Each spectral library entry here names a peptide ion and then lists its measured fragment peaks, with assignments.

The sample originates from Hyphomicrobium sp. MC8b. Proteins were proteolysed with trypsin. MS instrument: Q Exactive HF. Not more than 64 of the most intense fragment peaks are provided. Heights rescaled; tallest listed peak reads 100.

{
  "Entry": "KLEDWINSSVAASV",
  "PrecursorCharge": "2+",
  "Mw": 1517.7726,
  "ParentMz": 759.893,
  "masses": [1243.635, 1172.588, 1154.580, 1104.587, 1073.524, 1063.559, 1056.501, 1055.513, 1037.497, 1035.561, 986.487, 968.486, 950.457, 899.464, 786.411, 785.417, 757.414, 683.302, 672.331, 656.371, 644.337, 544.236, 528.260, 519.256, 516.240, 510.249, 505.755, 493.749, 486.254, 484.743, 468.245, 450.233, 431.155, 393.212, 379.213, 371.228, 370.170, 329.181, 302.111, 272.175, 258.143, 256.129, 253.093, 230.112, 228.133, 215.102, 212.103, 205.118, 202.082, 187.107, 183.148, 175.118, 171.112, 169.133, 159.112, 159.091, 159.076, 143.081, 131.081, 130.065, 129.102, 120.081, 118.086, 115.086],
  "heights": [6, 16, 7, 7, 35, 12, 28, 57, 14, 14, 8, 5, 15, 16, 18, 50, 5, 5, 40, 4, 5, 8, 5, 33, 6, 15, 6, 5, 16, 13, 4, 6, 6, 5, 6, 12, 5, 14, 12, 8, 19, 4, 13, 17, 5, 4, 5, 100, 6, 40, 4, 5, 7, 5, 52, 20, 28, 14, 14, 6, 36, 5, 33, 7],
  "ann": ["b11", "b10", "b10-H2O", "", "b9", "", "b9-NH3", "b9-H2O", "", "", "b8", "b8-H2O", "", "b7", "", "b6", "", "", "b5", "", "a5", "internal-LEDW", "b9-H2O(2+)", "", "", "", "", "b8(2+)", "b4", "b8-H2O(2+)", "b4-H2O", "b7(2+)", "internal-EDW", "", "", "b3", "", "y4-H2O", "internal-DW", "", "y3-H2O", "", "", "internal-AAS", "internal-IN", "", "internal-AAS-H2O", "y2", "internal-NS", "y2-H2O", "", "", "internal-VA", "", "", "immonium W", "internal-AS", "internal-AA", "internal-AS-CO", "", "", "", "y1", "internal-AA-CO"]
}
Certainty: very high

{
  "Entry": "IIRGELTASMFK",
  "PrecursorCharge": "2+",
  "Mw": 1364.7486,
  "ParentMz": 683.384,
  "masses": [1237.660, 1219.639, 1191.651, 1122.554, 1117.539, 1072.584, 1054.584, 1044.587, 1042.559, 1026.584, 996.578, 941.539, 923.532, 917.464, 913.539, 911.537, 854.508, 846.397, 826.514, 783.467, 765.453, 733.335, 703.394, 623.321, 618.314, 569.338, 552.312, 533.179, 512.258, 490.224, 462.263, 425.220, 417.743, 383.278, 359.027, 348.100, 294.181, 290.147, 286.138, 276.169, 251.122, 243.131, 229.117, 227.174, 221.091, 215.138, 213.107, 200.138, 199.180, 191.085, 175.119, 158.092, 157.096, 147.113, 147.100, 136.076, 130.086, 129.102, 129.092, 120.081, 115.087, 110.071, 104.053, 103.054],
  "heights": [8, 9, 39, 4, 10, 46, 3, 69, 3, 3, 3, 46, 27, 8, 19, 3, 22, 4, 10, 9, 9, 3, 3, 4, 10, 10, 3, 3, 4, 4, 4, 10, 3, 4, 5, 4, 56, 3, 3, 12, 3, 3, 5, 4, 13, 9, 6, 3, 12, 3, 18, 3, 4, 74, 3, 28, 51, 94, 4, 100, 2, 10, 34, 2],
  "ann": ["", "b11", "a11", "y10-NH3", "", "b10", "b10-H2O", "a10", "", "", "", "b9", "b9-H2O", "", "a9", "", "b8", "", "a8", "b7", "b7-H2O", "", "", "", "y11-NH3(2+)", "b5", "b5-NH3", "", "y4", "", "b9-H2O(2+)", "y3", "", "b3", "", "", "y2", "", "", "y2-H2O", "", "internal-EL", "", "b2", "", "internal-LT", "", "", "a2", "", "", "", "", "y1", "", "", "y1-NH3", "y1-H2O", "", "immonium F", "", "", "immonium M", ""]
}
Certainty: very high

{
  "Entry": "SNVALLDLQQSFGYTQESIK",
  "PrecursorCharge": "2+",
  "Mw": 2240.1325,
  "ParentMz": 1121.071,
  "masses": [1758.870, 1756.902, 1643.792, 1626.760, 1528.772, 1415.686, 1398.657, 1397.646, 1393.772, 1392.773, 1381.615, 1306.705, 1288.628, 1287.617, 1270.597, 1269.600, 1159.570, 1141.547, 1072.531, 925.460, 869.453, 868.438, 826.460, 795.333, 713.385, 705.378, 696.357, 604.326, 598.355, 587.306, 584.350, 581.328, 563.317, 485.271, 476.272, 468.246, 467.258, 458.267, 457.277, 440.251, 414.235, 413.241, 372.187, 355.161, 354.176, 347.227, 342.202, 337.150, 327.166, 327.129, 301.150, 285.155, 284.196, 283.139, 273.155, 242.149, 239.175, 230.113, 214.118, 202.082, 201.124, 185.128, 175.118, 157.133],
  "heights": [11, 17, 36, 12, 32, 25, 34, 10, 13, 13, 9, 9, 27, 20, 40, 10, 67, 9, 40, 60, 11, 17, 10, 10, 17, 57, 10, 18, 17, 12, 12, 11, 10, 47, 20, 23, 16, 10, 20, 30, 9, 15, 82, 19, 15, 27, 20, 9, 10, 10, 100, 11, 10, 10, 10, 12, 11, 10, 10, 100, 9, 24, 15, 15],
  "ann": ["", "", "y14", "y14-NH3", "y13", "y12", "y12-NH3", "y12-H2O", "", "", "", "", "y11 iso1", "y11", "y11-NH3", "y11-H2O", "y10", "y10-H2O", "y9", "y8", "", "y7", "b8", "", "b7", "y6", "b7-NH3", "y5", "b6", "y5-NH3", "", "b6-NH3", "", "b5", "y4", "b5-NH3", "b5-H2O", "y4-H2O", "a5", "", "", "internal-ALLD", "b4", "b4-NH3", "b4-H2O", "y3", "internal-LLD", "", "", "", "b3", "internal-NVA", "internal-VAL", "b3-H2O", "a3", "internal-LQ", "", "internal-TQ", "internal-NV", "b2", "internal-SI", "internal-AL", "", "internal-AL-CO"]
}
Certainty: very high

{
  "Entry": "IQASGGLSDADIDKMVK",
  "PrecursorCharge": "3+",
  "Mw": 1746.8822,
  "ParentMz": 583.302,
  "masses": [1191.548, 1121.544, 1034.516, 919.490, 876.376, 848.453, 827.498, 789.342, 742.382, 733.424, 674.318, 643.380, 620.343, 606.328, 603.282, 561.279, 505.316, 474.228, 389.130, 384.151, 377.223, 358.206, 356.156, 327.126, 315.167, 313.186, 302.098, 299.173, 297.156, 294.149, 287.170, 276.136, 273.118, 270.144, 248.139, 246.181, 244.129, 242.150, 231.114, 230.151, 230.128, 227.138, 226.119, 225.123, 212.415, 208.097, 203.066, 202.082, 201.123, 200.103, 198.087, 187.072, 183.077, 172.108, 171.113, 159.076, 157.061, 155.081, 147.112, 145.060, 143.118, 131.118, 130.086, 129.102],
  "heights": [9, 75, 40, 28, 27, 45, 13, 11, 12, 34, 12, 12, 26, 11, 9, 16, 63, 9, 38, 28, 30, 16, 10, 9, 25, 26, 12, 9, 9, 15, 36, 11, 36, 10, 27, 39, 32, 100, 34, 10, 26, 13, 11, 49, 38, 40, 14, 50, 14, 27, 9, 10, 11, 11, 12, 16, 11, 31, 76, 12, 11, 100, 52, 94],
  "ann": ["", "y10", "y9", "y8", "", "y7", "", "", "", "y6", "", "", "y5", "", "", "y10(2+)", "y4", "", "internal-SDAD", "", "y3", "", "", "", "internal-SGGL", "b3", "internal-DAD", "", "", "", "", "", "internal-ASGG", "", "", "y2", "internal-DK", "b2", "internal-MV", "", "", "", "", "b2-NH3", "", "", "internal-SD", "internal-SGG", "internal-LS", "internal-QA", "", "internal-DA", "", "internal-QA-CO", "internal-GL", "internal-AS", "", "", "y1", "internal-SG", "internal-GL-CO", "", "y1-NH3", "y1-H2O"]
}
Certainty: very high